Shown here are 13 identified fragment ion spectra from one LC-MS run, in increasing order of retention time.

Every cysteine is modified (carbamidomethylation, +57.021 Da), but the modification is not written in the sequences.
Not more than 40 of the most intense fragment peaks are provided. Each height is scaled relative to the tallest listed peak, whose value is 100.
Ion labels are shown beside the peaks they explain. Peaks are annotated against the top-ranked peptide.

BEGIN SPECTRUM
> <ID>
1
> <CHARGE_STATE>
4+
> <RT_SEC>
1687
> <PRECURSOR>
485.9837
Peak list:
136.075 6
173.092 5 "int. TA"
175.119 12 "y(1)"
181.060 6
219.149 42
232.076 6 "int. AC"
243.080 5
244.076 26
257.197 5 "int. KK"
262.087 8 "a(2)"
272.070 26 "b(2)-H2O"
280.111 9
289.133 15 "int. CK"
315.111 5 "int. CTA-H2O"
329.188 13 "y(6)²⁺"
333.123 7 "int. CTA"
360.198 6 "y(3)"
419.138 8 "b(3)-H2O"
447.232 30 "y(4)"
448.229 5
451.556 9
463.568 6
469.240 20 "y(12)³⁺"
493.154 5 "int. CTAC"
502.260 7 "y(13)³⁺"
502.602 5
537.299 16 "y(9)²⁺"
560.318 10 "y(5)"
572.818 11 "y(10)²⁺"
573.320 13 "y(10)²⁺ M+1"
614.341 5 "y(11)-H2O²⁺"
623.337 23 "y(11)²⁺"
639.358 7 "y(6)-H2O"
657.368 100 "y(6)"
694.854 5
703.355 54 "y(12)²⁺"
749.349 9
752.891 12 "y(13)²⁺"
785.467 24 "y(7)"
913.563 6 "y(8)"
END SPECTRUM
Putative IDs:
#1 ECFVCTACKKPLSGQR	99%
Share of listed intensity explained: 78% | Residues the ladder does not order: E1-F3, G14-Q15

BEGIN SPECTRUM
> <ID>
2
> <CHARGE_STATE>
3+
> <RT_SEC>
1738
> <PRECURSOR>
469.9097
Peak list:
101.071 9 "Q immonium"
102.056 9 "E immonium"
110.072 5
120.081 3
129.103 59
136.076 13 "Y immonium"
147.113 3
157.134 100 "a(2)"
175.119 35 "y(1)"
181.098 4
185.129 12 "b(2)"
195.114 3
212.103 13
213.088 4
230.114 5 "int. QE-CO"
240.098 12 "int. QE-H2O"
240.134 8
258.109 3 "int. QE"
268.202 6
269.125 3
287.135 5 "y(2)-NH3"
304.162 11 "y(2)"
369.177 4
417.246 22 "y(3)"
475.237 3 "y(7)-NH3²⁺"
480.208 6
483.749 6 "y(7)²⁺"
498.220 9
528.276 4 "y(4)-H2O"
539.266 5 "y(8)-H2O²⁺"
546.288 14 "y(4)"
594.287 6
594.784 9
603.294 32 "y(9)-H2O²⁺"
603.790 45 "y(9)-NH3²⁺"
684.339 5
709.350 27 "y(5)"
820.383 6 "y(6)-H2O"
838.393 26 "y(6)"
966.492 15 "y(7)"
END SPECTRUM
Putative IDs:
#1 AIQEKEYEIER	99%
Share of listed intensity explained: 74% | Residues the ladder does not order: A1-I2, Q3-E4

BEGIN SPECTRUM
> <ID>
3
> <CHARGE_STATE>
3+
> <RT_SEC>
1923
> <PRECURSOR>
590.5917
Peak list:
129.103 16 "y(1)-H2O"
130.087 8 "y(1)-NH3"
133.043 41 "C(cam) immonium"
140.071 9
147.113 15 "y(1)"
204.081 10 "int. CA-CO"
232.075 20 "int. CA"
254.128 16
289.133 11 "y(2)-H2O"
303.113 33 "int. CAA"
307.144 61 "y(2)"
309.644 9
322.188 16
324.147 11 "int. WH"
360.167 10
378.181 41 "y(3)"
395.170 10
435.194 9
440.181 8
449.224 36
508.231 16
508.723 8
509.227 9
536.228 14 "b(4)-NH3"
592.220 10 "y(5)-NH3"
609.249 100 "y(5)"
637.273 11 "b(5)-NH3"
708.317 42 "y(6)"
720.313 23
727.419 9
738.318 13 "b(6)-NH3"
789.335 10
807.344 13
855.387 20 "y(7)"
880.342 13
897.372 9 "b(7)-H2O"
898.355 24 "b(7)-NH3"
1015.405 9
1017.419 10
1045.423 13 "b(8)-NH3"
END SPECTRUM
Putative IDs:
#1 QTWHTTCFVCAACK	99%
Share of listed intensity explained: 68% | Residues the ladder does not order: Q1-C7, C10-A11

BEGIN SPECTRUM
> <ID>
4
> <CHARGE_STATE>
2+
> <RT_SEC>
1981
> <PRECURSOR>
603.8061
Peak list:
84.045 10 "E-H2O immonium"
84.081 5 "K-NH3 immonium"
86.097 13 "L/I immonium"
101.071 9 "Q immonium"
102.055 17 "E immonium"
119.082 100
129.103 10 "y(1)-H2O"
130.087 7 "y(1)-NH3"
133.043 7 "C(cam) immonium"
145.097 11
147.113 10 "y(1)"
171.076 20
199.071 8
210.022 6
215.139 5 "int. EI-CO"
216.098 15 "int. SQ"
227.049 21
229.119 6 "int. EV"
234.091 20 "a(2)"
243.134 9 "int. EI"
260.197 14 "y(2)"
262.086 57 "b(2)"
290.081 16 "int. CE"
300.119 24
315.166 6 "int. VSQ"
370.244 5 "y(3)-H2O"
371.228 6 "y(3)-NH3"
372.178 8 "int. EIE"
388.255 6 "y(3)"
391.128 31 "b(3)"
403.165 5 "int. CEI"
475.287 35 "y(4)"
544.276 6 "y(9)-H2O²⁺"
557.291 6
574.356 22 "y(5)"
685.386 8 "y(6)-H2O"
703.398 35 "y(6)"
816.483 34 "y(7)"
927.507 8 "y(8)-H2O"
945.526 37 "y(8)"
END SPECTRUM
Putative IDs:
#1 TCEIEVSQLK	99%
Share of listed intensity explained: 71% | Residues the ladder does not order: T1-C2

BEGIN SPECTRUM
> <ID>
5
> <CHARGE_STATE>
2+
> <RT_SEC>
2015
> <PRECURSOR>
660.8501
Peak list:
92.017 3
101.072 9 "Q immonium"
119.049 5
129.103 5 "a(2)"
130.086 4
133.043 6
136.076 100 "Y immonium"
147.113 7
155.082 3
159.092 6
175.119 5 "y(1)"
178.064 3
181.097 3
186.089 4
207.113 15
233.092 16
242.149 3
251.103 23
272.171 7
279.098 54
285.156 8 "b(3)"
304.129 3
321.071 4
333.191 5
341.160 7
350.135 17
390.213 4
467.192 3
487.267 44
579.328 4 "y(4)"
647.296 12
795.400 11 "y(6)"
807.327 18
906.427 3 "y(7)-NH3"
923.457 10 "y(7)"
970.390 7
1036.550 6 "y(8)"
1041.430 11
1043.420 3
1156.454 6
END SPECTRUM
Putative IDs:
#1 VGQLQSELQYR	99%
Share of listed intensity explained: 35% | Residues the ladder does not order: V1-Q3, S6-E7, L8-Y10

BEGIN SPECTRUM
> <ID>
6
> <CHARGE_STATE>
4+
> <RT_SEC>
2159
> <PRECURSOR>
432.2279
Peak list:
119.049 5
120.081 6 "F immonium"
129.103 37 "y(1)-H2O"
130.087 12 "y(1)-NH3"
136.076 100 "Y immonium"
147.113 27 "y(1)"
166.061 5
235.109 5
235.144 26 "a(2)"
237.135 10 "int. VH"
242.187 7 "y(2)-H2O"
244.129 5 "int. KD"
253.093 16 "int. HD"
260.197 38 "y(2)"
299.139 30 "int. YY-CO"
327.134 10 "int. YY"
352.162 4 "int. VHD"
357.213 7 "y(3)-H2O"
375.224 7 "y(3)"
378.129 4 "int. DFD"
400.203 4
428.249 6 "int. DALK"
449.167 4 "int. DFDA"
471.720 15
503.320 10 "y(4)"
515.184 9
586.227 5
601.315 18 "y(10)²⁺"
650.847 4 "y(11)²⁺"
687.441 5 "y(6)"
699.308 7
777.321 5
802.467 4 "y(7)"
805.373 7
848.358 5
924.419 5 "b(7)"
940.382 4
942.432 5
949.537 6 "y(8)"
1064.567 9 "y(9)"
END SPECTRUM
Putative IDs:
#1 VYYVHDFDALKDIK	99%
Share of listed intensity explained: 84% | Residues the ladder does not order: V1-Y3, A9-L10

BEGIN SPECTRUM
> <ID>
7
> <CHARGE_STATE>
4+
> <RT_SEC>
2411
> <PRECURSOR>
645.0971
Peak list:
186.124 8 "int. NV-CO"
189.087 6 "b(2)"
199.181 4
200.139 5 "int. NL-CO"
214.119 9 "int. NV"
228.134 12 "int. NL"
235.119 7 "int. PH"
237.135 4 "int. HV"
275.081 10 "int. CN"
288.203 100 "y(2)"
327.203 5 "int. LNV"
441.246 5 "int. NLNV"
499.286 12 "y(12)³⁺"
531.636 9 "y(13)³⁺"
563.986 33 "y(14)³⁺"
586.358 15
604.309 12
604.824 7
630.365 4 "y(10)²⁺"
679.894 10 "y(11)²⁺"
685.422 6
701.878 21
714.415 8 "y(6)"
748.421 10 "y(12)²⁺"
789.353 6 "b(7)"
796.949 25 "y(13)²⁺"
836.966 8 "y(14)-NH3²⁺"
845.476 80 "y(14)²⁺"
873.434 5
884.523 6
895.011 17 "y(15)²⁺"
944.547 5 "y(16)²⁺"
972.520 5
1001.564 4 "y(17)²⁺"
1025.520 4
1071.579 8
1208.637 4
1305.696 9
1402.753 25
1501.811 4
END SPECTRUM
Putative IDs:
#1 TSCNLNVVPPHVEFLRPLTDLR	99%
Share of listed intensity explained: 75% | Residues the ladder does not order: T1-S2, C3-L5, E13-R16, P17-D20, L21-R22

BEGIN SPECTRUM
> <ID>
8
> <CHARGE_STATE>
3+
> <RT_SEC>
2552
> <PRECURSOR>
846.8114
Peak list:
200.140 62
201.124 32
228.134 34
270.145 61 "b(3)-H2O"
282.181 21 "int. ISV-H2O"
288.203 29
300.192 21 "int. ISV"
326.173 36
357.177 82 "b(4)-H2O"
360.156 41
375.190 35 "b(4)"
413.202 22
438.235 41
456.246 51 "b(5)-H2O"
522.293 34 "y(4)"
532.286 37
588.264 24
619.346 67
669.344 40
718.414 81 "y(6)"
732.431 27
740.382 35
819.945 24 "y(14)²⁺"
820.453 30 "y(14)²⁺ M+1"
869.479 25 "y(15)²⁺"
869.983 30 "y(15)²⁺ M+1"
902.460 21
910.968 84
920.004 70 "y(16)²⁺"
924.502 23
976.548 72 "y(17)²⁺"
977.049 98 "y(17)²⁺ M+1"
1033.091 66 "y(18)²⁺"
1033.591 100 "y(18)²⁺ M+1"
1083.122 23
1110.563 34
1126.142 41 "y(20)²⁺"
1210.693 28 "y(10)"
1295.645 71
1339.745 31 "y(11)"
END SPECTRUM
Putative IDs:
#1 SSISVILTVEAVEHQVKPVFVEK	99%
Share of listed intensity explained: 56% | Residues the ladder does not order: S1-I3, E10-V12, H14-K17, P18-V19, F20-K23
Another precursor seems to contribute: NLFETLPLDSIGQGEALAHGNVSR (3+, m/z 846.77): b(2) 228.134, y(5) 532.286, y(6) 669.344, y(7) 740.382, y(9) 924.502, y(11) 1110.563, y(13) 1295.645

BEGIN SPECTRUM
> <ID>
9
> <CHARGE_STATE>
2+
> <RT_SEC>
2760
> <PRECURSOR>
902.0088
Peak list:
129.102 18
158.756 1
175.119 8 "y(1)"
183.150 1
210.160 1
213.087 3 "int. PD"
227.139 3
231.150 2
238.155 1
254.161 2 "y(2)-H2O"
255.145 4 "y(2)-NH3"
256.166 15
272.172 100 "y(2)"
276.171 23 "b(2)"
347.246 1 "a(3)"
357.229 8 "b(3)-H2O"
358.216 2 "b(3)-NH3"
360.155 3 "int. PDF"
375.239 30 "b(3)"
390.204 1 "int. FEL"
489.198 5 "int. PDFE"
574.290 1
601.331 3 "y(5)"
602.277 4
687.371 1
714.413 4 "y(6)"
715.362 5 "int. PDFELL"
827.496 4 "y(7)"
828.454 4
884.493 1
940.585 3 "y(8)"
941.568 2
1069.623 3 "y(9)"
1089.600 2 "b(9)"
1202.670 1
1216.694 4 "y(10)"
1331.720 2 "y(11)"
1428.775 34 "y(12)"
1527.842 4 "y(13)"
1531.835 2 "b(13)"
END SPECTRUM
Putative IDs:
#1 FKVPDFELLLLTDPR	99%
Share of listed intensity explained: 81% | Residues the ladder does not order: F1-K2, L11-D13

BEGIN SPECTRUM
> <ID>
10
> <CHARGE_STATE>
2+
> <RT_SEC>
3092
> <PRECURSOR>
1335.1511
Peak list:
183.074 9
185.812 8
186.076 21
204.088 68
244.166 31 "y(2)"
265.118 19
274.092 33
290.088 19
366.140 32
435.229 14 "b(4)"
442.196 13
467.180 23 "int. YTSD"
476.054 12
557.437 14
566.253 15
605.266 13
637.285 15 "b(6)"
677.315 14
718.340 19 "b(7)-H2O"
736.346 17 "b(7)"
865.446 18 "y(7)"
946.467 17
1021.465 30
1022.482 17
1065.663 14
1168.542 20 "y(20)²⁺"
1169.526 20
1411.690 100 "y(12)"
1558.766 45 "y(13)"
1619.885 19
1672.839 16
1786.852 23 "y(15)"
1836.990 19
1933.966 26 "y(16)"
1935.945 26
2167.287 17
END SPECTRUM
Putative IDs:
#1 GIYTSDVFDIFPGTYQTLEMFPK	90%
Share of listed intensity explained: 42% | Residues the ladder does not order: G1-Y3, S5-D6, D9-I10, P12-Q16, T17-F21, P22-K23

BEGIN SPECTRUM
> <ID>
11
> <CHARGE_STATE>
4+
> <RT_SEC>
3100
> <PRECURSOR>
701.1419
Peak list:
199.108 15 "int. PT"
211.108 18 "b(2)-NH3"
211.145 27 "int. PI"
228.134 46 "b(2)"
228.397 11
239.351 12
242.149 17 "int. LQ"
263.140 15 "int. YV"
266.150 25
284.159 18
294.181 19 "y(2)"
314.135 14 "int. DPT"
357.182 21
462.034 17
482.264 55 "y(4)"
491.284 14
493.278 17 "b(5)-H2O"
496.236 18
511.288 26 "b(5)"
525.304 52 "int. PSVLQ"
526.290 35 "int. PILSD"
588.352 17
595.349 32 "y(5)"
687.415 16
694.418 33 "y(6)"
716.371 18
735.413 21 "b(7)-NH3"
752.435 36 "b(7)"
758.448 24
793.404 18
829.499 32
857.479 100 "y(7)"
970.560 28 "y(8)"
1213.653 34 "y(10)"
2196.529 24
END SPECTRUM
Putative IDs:
#1 LNPSVLQPILSDPTLNELYVISTFK	90%
Share of listed intensity explained: 69% | Residues the ladder does not order: L1-N2, P3-V5, L6-Q7, P8-L15, N16-E17, S22-T23, F24-K25

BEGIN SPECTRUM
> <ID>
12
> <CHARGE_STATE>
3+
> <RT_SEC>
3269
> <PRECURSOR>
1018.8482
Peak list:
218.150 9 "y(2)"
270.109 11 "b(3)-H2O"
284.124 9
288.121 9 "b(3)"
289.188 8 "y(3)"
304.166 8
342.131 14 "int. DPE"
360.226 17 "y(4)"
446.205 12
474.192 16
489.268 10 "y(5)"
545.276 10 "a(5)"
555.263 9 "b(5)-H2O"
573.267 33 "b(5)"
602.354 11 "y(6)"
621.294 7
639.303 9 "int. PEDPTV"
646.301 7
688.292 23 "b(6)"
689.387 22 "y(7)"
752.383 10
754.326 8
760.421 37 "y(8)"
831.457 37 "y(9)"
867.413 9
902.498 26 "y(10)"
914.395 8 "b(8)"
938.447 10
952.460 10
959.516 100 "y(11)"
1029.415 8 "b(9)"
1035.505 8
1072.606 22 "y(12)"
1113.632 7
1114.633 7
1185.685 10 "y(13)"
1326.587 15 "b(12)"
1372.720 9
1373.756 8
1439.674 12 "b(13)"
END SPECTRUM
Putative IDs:
#1 GTEWVDPEDPTVIAETELLGAAASIEAAAK	99%
Share of listed intensity explained: 76% | Residues the ladder does not order: G1-E3, W4-V5, P7-E8, P10-V12, A14-E17, A29-K30

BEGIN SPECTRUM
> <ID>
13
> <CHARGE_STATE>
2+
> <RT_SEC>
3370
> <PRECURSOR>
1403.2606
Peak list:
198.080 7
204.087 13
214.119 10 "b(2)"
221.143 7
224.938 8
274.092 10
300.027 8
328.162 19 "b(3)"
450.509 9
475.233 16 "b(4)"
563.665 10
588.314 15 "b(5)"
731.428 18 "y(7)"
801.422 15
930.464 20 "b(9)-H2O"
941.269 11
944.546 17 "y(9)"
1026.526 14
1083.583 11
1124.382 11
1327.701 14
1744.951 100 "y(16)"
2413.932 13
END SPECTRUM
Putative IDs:
#1 NVNFLTSTAIPEFVTQVNVALEALSK	90%
Share of listed intensity explained: 57% | Residues the ladder does not order: N1-V2, T6-I10, P11-V17, N18-V19, A20-K26

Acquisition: The sample derives from Sus scrofa domesticus. Conditions of this sample: material: decellularized heart extracellular matrix hydrogel. Peptides were produced with trypsin as the protease. The fragmentation method was HCD, and the measurements were made on Q Exactive HF.